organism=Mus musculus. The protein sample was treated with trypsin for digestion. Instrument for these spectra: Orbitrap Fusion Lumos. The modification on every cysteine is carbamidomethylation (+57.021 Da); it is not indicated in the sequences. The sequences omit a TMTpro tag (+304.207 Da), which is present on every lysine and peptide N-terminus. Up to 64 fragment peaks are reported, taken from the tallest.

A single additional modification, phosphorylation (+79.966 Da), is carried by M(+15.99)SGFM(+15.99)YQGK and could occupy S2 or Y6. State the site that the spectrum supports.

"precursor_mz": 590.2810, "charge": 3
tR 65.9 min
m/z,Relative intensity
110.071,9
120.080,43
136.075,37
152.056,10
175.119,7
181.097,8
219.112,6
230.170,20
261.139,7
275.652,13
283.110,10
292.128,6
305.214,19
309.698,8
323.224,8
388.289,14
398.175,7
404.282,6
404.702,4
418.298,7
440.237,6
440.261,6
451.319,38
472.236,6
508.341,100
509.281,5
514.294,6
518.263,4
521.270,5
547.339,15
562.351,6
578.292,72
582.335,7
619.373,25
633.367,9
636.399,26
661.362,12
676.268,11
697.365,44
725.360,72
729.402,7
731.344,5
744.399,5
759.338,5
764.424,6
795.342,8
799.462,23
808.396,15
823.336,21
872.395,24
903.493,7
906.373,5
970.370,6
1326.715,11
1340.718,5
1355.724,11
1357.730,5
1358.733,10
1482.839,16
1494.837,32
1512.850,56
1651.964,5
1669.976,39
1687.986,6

With the modification on S2 there is a fit to b3+ at 676.268, y4+ at 799.462 and b4+ at 823.336; with it on Y6 there is not. The modification sits at S2, so the peptide is M(+15.99)S(+79.97)GFM(+15.99)YQGK.

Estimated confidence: firm, 99%
Assignments: [(451.319, "y1+ +K"), (508.341, "y2+ +G"), (636.399, "y3+ +Q"), (799.462, "y4+ +Y"), (676.268, "b3+ +M(+15.99)S(+79.97)G"), (823.336, "b4+ +F"), (970.370, "b5+ +M(+15.99)"), (619.373, "y3-NH3+"), (521.270, "b2-H3PO4+"), (578.292, "b3-H3PO4+"), (725.360, "b4-H3PO4+"), (759.338, "b4-CH4SO+"), (872.395, "b5-H3PO4+"), (906.373, "b5-CH4SO+"), (795.342, "a4+"), (292.128, "int. YQ"), (120.080, "immonium F"), (136.075, "immonium Y"), (305.214, "intact tag")]